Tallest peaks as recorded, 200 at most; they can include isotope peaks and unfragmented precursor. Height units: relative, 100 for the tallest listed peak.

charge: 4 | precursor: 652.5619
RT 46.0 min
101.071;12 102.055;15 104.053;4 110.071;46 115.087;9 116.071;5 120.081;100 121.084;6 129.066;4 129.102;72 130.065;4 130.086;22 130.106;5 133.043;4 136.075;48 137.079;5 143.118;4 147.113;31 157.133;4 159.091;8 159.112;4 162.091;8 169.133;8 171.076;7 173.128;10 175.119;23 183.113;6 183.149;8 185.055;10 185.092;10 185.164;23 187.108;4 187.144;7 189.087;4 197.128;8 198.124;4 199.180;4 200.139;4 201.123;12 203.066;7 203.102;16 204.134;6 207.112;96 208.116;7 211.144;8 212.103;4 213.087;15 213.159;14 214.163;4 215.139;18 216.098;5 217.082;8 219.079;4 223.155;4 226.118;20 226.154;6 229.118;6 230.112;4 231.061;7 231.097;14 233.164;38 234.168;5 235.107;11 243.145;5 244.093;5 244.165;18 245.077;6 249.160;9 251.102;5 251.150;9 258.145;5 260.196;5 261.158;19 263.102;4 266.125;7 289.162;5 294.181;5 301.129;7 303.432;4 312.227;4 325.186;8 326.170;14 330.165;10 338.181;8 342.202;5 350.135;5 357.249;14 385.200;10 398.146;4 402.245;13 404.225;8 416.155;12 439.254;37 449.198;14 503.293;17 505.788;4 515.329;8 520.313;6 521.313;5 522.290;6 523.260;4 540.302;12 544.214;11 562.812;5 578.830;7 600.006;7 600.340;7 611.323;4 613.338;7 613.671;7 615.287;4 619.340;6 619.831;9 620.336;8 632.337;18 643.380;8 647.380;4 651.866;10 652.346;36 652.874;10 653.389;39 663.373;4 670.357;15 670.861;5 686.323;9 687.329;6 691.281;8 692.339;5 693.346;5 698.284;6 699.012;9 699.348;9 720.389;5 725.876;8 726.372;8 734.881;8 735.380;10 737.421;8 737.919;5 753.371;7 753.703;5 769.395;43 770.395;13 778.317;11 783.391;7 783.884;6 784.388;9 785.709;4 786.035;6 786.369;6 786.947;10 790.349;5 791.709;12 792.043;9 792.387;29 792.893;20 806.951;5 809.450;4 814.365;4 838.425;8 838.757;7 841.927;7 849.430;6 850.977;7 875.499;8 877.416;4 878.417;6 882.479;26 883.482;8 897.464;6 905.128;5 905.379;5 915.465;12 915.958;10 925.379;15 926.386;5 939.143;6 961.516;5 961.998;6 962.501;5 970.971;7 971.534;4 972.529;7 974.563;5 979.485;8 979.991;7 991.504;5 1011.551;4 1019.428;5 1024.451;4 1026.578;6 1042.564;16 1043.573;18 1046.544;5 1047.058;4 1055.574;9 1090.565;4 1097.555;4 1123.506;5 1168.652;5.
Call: SFDYHQFVDETNNKIHEVTQR [0.99]
Modifications: none
Elemental formula: C114H167N33O38
Calculated mass: 2606.2150 Da
Precursor mass error: +1.3 ppm
Bond coverage: 18 of 20
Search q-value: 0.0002
Neutral mass: 2606.218 Da
Residues whose order the peaks leave open: S1-F2, T19-Q20
Fragment ions:
immonium F: 120.081
a2: 207.112
immonium Y: 136.075
immonium H: 110.071
y6: 769.395
y13^2: 792.387
y7: 882.479
y1: 175.119
y13^2 M+1: 792.893
y5: 632.337
y4: 503.293
int(ET-CO): 203.102
y11^2: 670.357
int(ET-H2O): 213.087
b7: 925.379
immonium E: 102.055
int(ET): 231.097
y6 M+1: 770.395
y15^2: 915.465
int(DYH): 416.155
int(VT): 201.123
y19^3: 791.709
immonium Q: 101.071
b6: 778.317
int(DYHQ): 544.214
b2: 235.107
int(EVT): 330.165
int(VT-CO): 173.128
y12^2 M+1: 735.380
y6^2: 385.200
y19^3 M+1: 792.043
int(IH): 251.150
y17^3 M+1: 699.348
y10^2: 619.831
y17^3: 699.012
y3: 404.225
y16^2: 979.485
y12^2: 734.881
y7 M+1: 883.482
y12-NH3^2: 726.372
y10^2 M+1: 620.336
int(DE-CO): 217.082
y12-H2O^2: 725.876
y14^2: 841.927
a2 M+1: 208.116
y18^3: 753.371
y16-NH3^2: 970.971
y13-H2O^2: 783.391
y16^2 M+1: 979.991
int(HQ): 266.125
int(YH): 301.129
immonium F M+1: 121.084
int(VT-H2O): 183.113
int(DE): 245.077
int(EV): 229.118
b7 M+1: 926.386
b3: 350.135
int(TN): 216.098
y9^2: 562.812
y4-H2O^2: 243.145
y18^3 M+1: 753.703
y11^2 M+1: 670.861
immonium Y M+1: 137.079
int(IH-CO): 223.155
int(TQ): 230.112
int(FD): 263.102
y10-NH3^2: 611.323
int(TQ-H2O): 212.103
y8^2: 505.788
b8: 1024.451

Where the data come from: The enzyme used for digestion was trypsin. Tandem mass spectra were obtained on Q Exactive HF-X.